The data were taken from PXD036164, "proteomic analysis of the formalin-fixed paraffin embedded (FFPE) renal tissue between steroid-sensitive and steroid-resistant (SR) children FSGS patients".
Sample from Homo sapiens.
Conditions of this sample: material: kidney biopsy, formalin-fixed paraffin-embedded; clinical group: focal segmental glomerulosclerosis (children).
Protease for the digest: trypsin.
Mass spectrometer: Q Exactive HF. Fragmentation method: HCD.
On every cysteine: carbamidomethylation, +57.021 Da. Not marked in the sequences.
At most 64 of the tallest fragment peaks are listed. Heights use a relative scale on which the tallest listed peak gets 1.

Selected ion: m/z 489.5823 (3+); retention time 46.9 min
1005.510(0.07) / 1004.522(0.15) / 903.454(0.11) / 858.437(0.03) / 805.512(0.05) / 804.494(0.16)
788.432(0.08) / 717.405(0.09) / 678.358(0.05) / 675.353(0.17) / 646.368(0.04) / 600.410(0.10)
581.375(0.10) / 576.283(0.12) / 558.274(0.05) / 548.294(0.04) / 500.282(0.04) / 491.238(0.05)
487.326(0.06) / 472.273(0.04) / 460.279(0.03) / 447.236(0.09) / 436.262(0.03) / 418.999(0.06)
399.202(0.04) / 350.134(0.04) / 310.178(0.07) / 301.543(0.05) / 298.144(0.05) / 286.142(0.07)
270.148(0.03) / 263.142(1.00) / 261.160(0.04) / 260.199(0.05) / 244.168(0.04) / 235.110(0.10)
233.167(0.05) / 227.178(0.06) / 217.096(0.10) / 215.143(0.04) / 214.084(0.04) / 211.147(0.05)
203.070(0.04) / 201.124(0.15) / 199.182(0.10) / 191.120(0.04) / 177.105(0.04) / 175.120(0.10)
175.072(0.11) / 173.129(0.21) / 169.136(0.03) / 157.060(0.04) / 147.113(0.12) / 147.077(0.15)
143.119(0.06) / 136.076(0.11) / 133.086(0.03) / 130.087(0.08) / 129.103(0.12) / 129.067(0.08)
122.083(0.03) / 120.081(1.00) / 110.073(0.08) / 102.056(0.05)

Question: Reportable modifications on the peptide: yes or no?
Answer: No.

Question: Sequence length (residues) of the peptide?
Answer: Its length is 12 residues.

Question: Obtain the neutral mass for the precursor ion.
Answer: 1465.725 Da, calculated as (m/z − 1.00728) × 3.

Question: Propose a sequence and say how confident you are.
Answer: FDSLTDLVEHYK
Confidence: very high

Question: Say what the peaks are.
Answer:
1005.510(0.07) ? / 1004.522(0.15) y8 / 903.454(0.11) y7 / 858.437(0.03) ? / 805.512(0.05) ? / 804.494(0.16) ?
788.432(0.08) y6 / 717.405(0.09) ? / 678.358(0.05) ? / 675.353(0.17) y5 / 646.368(0.04) ? / 600.410(0.10) ?
581.375(0.10) ? / 576.283(0.12) y4 / 558.274(0.05) y4-H2O / 548.294(0.04) ? / 500.282(0.04) ? / 491.238(0.05) ?
487.326(0.06) ? / 472.273(0.04) ? / 460.279(0.03) ? / 447.236(0.09) y3 / 436.262(0.03) ? / 418.999(0.06) ?
399.202(0.04) ? / 350.134(0.04) b3 / 310.178(0.07) y2 / 301.543(0.05) ? / 298.144(0.05) ? / 286.142(0.07) ?
270.148(0.03) ? / 263.142(1.00) ? / 261.160(0.04) ? / 260.199(0.05) ? / 244.168(0.04) ? / 235.110(0.10) a2
233.167(0.05) ? / 227.178(0.06) ? / 217.096(0.10) ? / 215.143(0.04) ? / 214.084(0.04) ? / 211.147(0.05) ?
203.070(0.04) ? / 201.124(0.15) ? / 199.182(0.10) ? / 191.120(0.04) ? / 177.105(0.04) ? / 175.120(0.10) ?
175.072(0.11) ? / 173.129(0.21) ? / 169.136(0.03) ? / 157.060(0.04) ? / 147.113(0.12) y1 / 147.077(0.15) y2-NH3 2+
143.119(0.06) ? / 136.076(0.11) imm. Y / 133.086(0.03) ? / 130.087(0.08) y1-NH3 / 129.103(0.12) y1-H2O / 129.067(0.08) ?
122.083(0.03) ? / 120.081(1.00) imm. F / 110.073(0.08) imm. H / 102.056(0.05) imm. E

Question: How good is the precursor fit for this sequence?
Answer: The error is +11.0 ppm, given a calculated m/z of 489.5769.

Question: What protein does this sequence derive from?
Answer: Tyrosine-protein phosphatase non-receptor type 11 (PTPN11, Q06124), residues 187 to 198.

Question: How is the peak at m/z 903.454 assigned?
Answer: m/z 903.454, ion y7, the last 7 residues (DLVEHYK), charge 1+.

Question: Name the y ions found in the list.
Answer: y1, y2, y3, y4, y5, y6, y7 and y8.